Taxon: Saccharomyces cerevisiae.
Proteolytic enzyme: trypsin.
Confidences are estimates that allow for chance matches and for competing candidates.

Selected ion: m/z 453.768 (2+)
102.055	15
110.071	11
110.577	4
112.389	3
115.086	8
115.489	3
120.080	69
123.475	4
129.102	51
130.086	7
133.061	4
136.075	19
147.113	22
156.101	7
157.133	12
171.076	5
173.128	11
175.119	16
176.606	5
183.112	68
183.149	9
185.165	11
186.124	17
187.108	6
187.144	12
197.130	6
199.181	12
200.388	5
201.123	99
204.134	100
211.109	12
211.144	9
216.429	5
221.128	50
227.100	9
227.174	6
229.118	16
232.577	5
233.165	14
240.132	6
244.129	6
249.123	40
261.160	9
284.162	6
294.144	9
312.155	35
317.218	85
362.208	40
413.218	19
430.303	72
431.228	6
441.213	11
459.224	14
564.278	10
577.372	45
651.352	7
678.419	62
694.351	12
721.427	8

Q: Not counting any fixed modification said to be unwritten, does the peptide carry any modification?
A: None.

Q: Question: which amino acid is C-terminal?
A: Lysine, written K.

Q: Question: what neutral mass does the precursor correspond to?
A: 905.521 Da, which is the difference m/z − 1.00728 multiplied by 2.

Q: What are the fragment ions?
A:
- 147.113: y1
- 204.134: y2
- 317.218: y3
- 430.303: y4
- 577.372: y5
- 678.419: y6
- 229.118: b2
- 129.102: y1-H2O
- 130.086: y1-NH3
- 186.124: y2-H2O
- 187.108: y2-NH3
- 211.109: b2-H2O
- 312.155: b3-H2O
- 459.224: b4-H2O
- 102.055: a1
- 201.123: a2
- 199.181: LL-CO internal
- 221.128: TF-CO internal
- 227.174: LL internal
- 233.165: FL-CO internal
- 249.123: TF internal
- 261.160: FL internal
- 362.208: TFL internal
- 120.080: imm. F

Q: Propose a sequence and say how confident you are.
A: EVTFLLGK, probability 99%

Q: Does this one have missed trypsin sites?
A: Missed sites: 0.

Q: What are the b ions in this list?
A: b2.

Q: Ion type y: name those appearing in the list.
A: y1, y2, y3, y4, y5 and y6.

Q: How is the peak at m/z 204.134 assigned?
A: Ion: y2. m/z: 204.134. Corresponds to the last 2 residues (GK), charge 1+.